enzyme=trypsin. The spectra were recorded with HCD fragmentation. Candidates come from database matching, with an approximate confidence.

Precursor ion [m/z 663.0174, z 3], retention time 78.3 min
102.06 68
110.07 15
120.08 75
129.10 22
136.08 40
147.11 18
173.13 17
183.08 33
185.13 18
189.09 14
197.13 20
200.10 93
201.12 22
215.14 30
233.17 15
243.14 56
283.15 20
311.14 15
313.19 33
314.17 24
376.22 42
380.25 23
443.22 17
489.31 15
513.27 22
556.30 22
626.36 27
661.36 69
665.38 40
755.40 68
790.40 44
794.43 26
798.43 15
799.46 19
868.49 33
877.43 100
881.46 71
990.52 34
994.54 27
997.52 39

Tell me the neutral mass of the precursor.
Evaluating 3 × (m/z − 1.00728) gives 1986.030 Da.

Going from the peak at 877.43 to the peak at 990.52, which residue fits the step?
The spacing of 113.09 matches leucine or isoleucine (L/I), whose residue mass is 113.08.

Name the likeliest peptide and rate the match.
AQLAELELELSEGDITQK [99%]

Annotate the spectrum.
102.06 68 [imm. E]
110.07 15 [unassigned]
120.08 75 [unassigned]
129.10 22 [y1-H2O]
136.08 40 [unassigned]
147.11 18 [y1]
173.13 17 [int LS-CO]
183.08 33 [b2-NH3]
185.13 18 [int LA]
189.09 14 [unassigned]
197.13 20 [int IT-H2O]
200.10 93 [b2]
201.12 22 [int LS]
215.14 30 [int IT]
233.17 15 [unassigned]
243.14 56 [int EL]
283.15 20 [unassigned]
311.14 15 [unassigned]
313.19 33 [b3]
314.17 24 [int LAE]
376.22 42 [y3]
380.25 23 [unassigned]
443.22 17 [int AELE]
489.31 15 [y4]
513.27 22 [b5]
556.30 22 [unassigned]
626.36 27 [b6]
661.36 69 [y6]
665.38 40 [unassigned]
755.40 68 [b7]
790.40 44 [y7]
794.43 26 [unassigned]
798.43 15 [unassigned]
799.46 19 [unassigned]
868.49 33 [b8]
877.43 100 [y8]
881.46 71 [unassigned]
990.52 34 [y9]
994.54 27 [unassigned]
997.52 39 [b9]

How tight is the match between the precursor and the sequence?
The calculated m/z equals 663.0125; accordingly, the error equals +7.4 ppm.

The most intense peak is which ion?
Ion y8 is the peak at m/z 877.43: the last 8 residues (SEGDITQK), charge 1+.